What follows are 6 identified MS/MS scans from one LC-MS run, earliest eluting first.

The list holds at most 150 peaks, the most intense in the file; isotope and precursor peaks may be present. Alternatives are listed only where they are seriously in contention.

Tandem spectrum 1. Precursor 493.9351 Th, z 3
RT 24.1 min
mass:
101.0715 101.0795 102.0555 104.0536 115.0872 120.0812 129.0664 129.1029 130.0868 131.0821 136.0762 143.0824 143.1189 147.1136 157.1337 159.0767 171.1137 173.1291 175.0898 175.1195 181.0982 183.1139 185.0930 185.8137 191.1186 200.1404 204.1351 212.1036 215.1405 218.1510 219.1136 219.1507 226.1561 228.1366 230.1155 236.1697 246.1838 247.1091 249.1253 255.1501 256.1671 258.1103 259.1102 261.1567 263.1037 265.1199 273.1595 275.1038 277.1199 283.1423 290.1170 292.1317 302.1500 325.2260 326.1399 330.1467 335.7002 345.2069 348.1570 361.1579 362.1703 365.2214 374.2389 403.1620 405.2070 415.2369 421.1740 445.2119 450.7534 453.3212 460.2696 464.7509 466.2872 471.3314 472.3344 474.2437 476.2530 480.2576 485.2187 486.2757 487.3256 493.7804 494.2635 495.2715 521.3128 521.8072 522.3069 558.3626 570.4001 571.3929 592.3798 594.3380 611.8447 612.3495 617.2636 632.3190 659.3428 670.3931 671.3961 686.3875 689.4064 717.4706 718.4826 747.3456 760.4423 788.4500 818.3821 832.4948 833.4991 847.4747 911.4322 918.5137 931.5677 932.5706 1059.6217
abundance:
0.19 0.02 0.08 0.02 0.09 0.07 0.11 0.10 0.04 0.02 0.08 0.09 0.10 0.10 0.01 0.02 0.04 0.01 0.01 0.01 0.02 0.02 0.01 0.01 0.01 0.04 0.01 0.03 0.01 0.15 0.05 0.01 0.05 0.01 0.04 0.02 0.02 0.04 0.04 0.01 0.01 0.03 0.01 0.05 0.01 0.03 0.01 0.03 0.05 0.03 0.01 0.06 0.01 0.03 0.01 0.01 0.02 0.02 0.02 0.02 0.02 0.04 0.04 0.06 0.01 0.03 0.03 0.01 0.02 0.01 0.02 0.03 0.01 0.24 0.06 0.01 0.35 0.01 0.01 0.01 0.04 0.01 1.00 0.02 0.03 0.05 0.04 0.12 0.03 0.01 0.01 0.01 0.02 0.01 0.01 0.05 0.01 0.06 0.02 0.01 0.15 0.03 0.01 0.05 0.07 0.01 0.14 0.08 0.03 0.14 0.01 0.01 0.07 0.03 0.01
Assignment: GAEYQVDFVPKVK - firm
PTMs: none
Precursor mass error: +4.4 ppm
Protein match: Transcriptional regulator (C3Y92_04560, A0A4V0YQJ8)
Observed mass: 1478.783 Da
Ion assignments:
* 101.0715 = a2
* 102.0555 = E immonium
* 120.0812 = F immonium
* 129.0664 = b2
* 129.1029 = y1-H2O
* 130.0868 = y1-NH3
* 136.0762 = Y immonium
* 147.1136 = y1
* 230.1155 = a3
* 236.1697 = y4++
* 246.1838 = y2
* 258.1103 = b3
* 325.2260 = int(VPK)
* 362.1703 = int(VDF)
* 403.1620 = b4-H2O
* 421.1740 = b4
* 453.3212 = y4-H2O
* 466.2872 = y8++
* 471.3314 = y4
* 472.3344 = y4 isotope
* 521.3128 = y9-H2O++
* 521.8072 = y9-NH3++
* 522.3069 = y9-NH3++ isotope
* 570.4001 = y5
* 611.8447 = y10++
* 612.3495 = y10++ isotope
* 717.4706 = y6
* 832.4948 = y7
* 833.4991 = y7 isotope
* 931.5677 = y8
* 932.5706 = y8 isotope
* 1059.6217 = y9

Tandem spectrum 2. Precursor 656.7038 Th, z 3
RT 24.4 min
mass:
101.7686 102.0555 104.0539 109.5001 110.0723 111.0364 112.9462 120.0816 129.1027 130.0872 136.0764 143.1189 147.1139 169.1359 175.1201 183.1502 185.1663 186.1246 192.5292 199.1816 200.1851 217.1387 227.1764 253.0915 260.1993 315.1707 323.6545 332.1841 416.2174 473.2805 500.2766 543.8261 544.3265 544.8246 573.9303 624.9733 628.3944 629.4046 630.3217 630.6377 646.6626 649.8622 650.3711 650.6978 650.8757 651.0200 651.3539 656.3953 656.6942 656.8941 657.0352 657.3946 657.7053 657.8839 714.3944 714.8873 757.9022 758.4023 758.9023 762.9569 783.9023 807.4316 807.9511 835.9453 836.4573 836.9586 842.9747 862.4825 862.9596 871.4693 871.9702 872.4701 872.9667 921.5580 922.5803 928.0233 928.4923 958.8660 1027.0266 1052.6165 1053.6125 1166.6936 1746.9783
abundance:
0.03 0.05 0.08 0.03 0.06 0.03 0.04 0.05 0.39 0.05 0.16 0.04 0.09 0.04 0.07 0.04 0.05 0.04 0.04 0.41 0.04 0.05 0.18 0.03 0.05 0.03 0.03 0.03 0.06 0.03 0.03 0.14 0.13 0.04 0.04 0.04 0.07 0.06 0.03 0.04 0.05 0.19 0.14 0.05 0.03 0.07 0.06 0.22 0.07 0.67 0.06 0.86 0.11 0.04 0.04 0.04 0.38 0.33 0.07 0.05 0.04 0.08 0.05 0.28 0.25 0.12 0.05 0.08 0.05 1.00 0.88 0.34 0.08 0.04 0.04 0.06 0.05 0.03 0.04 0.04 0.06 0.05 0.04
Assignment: LIAGVSEPDGGRVILSTGAR - good
PTMs: none
Precursor mass error: +4.9 ppm
Protein match: ABC transporter ATP-binding protein (C3Y92_13575, A0A4P6HLX5)
Observed mass: 1967.090 Da
Ion assignments:
* 102.0555 = E immonium
* 175.1201 = y1
* 199.1816 = a2
* 200.1851 = a2 isotope
* 227.1764 = b2
* 315.1707 = int(AGVS)
* 543.8261 = y11++
* 544.3265 = y11++ isotope
* 544.8246 = y11++ 2nd isotope
* 649.8622 = y13++
* 651.0200 = precursor-NH3+++
* 651.3539 = precursor-NH3+++ isotope
* 714.3944 = y14++
* 757.9022 = y15++
* 758.4023 = y15++ isotope
* 758.9023 = y15++ 2nd isotope
* 807.4316 = y16++
* 835.9453 = y17++
* 862.9596 = y18-NH3++
* 871.4693 = y18++
* 871.9702 = y18++ isotope
* 872.4701 = y18++ 2nd isotope
* 872.9667 = y18++ 3rd isotope
* 928.0233 = y19++

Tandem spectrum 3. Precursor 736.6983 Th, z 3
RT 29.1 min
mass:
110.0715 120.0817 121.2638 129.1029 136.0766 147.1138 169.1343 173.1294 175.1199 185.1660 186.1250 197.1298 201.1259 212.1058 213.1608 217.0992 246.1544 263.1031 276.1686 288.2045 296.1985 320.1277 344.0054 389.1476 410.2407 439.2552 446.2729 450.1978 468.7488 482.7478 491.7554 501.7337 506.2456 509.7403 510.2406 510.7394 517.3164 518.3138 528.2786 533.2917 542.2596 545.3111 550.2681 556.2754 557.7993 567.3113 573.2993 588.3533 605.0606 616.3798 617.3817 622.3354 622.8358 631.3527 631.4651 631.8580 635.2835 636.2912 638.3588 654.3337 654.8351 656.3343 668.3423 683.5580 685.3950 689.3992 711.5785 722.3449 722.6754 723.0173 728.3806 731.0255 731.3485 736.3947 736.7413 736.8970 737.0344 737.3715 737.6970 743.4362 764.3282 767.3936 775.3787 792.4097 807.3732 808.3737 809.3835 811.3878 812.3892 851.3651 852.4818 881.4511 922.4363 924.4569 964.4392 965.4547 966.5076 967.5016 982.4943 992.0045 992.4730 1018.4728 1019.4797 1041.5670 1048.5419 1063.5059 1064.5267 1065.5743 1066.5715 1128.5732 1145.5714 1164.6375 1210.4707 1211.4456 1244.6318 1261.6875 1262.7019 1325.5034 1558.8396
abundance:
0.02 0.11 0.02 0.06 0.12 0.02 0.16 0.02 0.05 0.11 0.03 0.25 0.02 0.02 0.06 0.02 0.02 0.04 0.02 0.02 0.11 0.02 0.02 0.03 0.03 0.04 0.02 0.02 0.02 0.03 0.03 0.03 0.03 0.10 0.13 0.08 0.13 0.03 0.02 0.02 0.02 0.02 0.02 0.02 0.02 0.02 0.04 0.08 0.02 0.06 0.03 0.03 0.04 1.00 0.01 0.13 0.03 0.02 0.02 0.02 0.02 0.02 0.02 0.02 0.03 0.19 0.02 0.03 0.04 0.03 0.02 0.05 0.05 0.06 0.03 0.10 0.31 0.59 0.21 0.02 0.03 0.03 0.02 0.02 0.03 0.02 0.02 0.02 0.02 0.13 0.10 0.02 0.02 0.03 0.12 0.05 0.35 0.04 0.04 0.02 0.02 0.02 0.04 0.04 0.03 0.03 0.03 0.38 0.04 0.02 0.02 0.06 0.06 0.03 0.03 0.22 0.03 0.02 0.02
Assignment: SSAAHTLVNTYVISEEMAER - good
PTMs: none
Precursor mass error: +9.2 ppm
Protein match: ATPase (C3Y92_05965, A0A4P6HI36)
Observed mass: 2207.073 Da
Ion assignments:
* 110.0715 = H immonium
* 136.0766 = Y immonium
* 175.1199 = y1
* 482.7478 = b10-H2O++
* 491.7554 = b10++
* 506.2456 = y4
* 635.2835 = y5
* 636.2912 = y5 isotope
* 668.3423 = b7
* 731.0255 = precursor-NH3+++
* 764.3282 = y6
* 767.3936 = b8
* 851.3651 = y7
* 881.4511 = b9
* 964.4392 = y8
* 965.4547 = b10-NH3
* 982.4943 = b10
* 1063.5059 = y9
* 1145.5714 = b11
* 1244.6318 = b12
Likely co-fragmented peptide: LVPVVNYTAGALTR (2+, m/z 737.43): b2 213.1608, y2 276.1686, y6 588.3533, y7 689.3992, y9 966.5076, y10 1065.5743, y11 1164.6375, y12 1261.6875

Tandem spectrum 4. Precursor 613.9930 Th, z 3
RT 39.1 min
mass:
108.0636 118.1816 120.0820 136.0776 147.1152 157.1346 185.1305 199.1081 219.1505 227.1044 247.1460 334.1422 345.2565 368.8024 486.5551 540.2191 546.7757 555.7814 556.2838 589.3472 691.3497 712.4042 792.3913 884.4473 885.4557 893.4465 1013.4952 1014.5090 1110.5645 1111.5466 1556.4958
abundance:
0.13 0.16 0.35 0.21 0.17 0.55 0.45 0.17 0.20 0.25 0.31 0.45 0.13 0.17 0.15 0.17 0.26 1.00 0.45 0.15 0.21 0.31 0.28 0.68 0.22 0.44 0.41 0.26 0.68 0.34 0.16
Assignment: ALVFEGLPEGDGFYVVK - good
PTMs: none
Precursor mass error: +6.4 ppm
Protein match: Aldehyde ferredoxin oxidoreductase (C3Y92_00790, A0A4V0YQC8)
Observed mass: 1838.957 Da
Ion assignments:
* 120.0820 = F immonium
* 136.0776 = Y immonium
* 147.1152 = y1
* 157.1346 = a2
* 185.1305 = b2
* 199.1081 = int(PE-CO)
* 219.1505 = int(VF-CO)
* 227.1044 = int(PE)
* 247.1460 = int(VF)
* 334.1422 = int(FEG)
* 345.2565 = y3
* 546.7757 = y10-H2O++
* 555.7814 = y10++
* 556.2838 = y10++ isotope
* 712.4042 = y6
* 884.4473 = y8
* 885.4557 = y8 isotope
* 1013.4952 = y9
* 1110.5645 = y10

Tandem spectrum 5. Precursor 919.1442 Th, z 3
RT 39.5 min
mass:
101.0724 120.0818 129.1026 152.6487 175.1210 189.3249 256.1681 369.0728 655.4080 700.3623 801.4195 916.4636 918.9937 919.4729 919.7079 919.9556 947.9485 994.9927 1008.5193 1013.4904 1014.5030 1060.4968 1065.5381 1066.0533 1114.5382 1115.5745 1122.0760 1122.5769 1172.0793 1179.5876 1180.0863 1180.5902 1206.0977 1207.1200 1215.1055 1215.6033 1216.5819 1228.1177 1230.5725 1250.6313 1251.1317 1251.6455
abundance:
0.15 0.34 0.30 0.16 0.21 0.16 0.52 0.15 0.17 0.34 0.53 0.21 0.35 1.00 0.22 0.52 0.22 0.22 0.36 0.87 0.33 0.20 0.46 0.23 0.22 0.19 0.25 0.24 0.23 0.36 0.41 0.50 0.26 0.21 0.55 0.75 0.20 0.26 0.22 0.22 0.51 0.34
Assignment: AAIAADLDILRQFQDTPDTPEDLAR - good
PTMs: none
Precursor mass error: +10.3 ppm
Protein match: Peptidase M16 (C3Y92_01585, A0A4P6HFW0)
Observed mass: 2754.411 Da
Ion assignments:
* 101.0724 = Q immonium
* 120.0818 = F immonium
* 175.1210 = y1
* 256.1681 = b3
* 700.3623 = y6
* 801.4195 = y7
* 1013.4904 = y9
* 1065.5381 = y18++
* 1114.5382 = y10
* 1122.0760 = y19++
* 1122.5769 = y19++ isotope
* 1179.5876 = y20++
* 1180.0863 = y20++ isotope
* 1180.5902 = y20++ 2nd isotope
* 1206.0977 = y21-H2O++
* 1215.1055 = y21++
* 1215.6033 = y21++ isotope
* 1250.6313 = y22++
* 1251.1317 = y22++ isotope

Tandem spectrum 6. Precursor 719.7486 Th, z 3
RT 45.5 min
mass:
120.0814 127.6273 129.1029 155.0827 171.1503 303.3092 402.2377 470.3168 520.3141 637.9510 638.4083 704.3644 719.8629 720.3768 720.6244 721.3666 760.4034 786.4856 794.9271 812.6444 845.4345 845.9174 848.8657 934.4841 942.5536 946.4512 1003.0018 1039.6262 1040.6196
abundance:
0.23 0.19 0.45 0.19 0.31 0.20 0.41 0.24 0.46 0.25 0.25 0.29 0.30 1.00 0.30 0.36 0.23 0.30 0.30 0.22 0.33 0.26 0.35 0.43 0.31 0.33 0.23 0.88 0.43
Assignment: QQFGIFVNLAPGVTGLLPASK - good
PTMs: none
Precursor mass error: +11.4 ppm
Protein match: 30S ribosomal protein S1 (C3Y92_12240, A0A4P6HRL5)
Observed mass: 2156.224 Da
Ion assignments:
* 120.0814 = F immonium
* 129.1029 = y1-H2O
* 155.0827 = int(PG)
* 402.2377 = y4
* 520.3141 = y11++
* 721.3666 = b6
* 786.4856 = y8
* 934.4841 = b8
* 942.5536 = y10
* 1039.6262 = y11

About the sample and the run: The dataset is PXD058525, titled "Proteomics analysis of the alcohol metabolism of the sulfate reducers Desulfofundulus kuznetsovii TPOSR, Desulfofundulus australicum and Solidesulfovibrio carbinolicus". The sample: material: cells; genotype: wild type; treatment: electron donor: ethanol; dose: 20 mM; medium: sulfate basal medium with cobalt and vitamin B12; time: mid-exponential phase. Cleavage enzyme: trypsin. Measured on Orbitrap Exploris 480 (HCD).